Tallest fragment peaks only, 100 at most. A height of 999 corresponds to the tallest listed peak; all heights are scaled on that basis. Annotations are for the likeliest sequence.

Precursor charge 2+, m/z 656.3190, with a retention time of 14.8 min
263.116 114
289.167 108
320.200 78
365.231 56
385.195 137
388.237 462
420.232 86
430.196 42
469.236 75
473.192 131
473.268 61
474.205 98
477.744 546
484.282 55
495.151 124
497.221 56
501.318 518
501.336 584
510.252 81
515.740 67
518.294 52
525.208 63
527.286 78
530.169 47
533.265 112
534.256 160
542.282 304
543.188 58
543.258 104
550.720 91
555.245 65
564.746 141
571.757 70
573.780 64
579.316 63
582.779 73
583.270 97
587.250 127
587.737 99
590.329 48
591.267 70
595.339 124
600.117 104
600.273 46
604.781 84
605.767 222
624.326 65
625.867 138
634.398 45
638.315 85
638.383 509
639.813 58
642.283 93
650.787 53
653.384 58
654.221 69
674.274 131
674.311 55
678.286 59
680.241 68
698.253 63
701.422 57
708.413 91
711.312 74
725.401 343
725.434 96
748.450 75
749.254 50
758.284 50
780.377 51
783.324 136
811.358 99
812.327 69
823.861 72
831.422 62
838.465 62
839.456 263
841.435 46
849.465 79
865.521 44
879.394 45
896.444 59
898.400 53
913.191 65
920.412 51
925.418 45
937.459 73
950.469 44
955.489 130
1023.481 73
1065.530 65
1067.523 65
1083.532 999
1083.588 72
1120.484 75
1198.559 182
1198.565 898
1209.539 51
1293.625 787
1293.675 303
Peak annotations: y2 at 289.17, y3 at 388.24, y7^2+ at 420.23, y8-NH3^2+ at 469.24, b4 at 473.19, y8^2+ at 477.74, y4-NH3 at 484.28, y4 at 501.32, y9-H2O^2+ at 533.27, y10-NH3^2+ at 591.27, y5 at 638.38, b6 at 674.27, y6 at 725.40, y7 at 839.46, y8-NH3 at 937.46, b9 at 1023.48, y9-H2O at 1065.53, y9 at 1083.53, b10-NH3 at 1120.48, y10 at 1198.56
Candidates:
- IDEDNSHLVNR, probability 0.99
Modified residues: none | Precursor mass error: +1.5 ppm | Explained intensity: 36% | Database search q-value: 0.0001 | Observed mass: 1310.623 Da | Order not fixed by the main ion series: N10-R11

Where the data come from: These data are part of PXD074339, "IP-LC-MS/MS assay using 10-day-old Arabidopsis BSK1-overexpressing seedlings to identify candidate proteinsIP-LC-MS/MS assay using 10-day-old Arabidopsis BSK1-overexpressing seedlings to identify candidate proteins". Derived from Arabidopsis thaliana. Sample details: material: seedlings; time: 10 days; extract: anti-GFP immunoprecipitation. Enzyme: trypsin. Recorded with CID fragmentation (instrument: timsTOF Pro).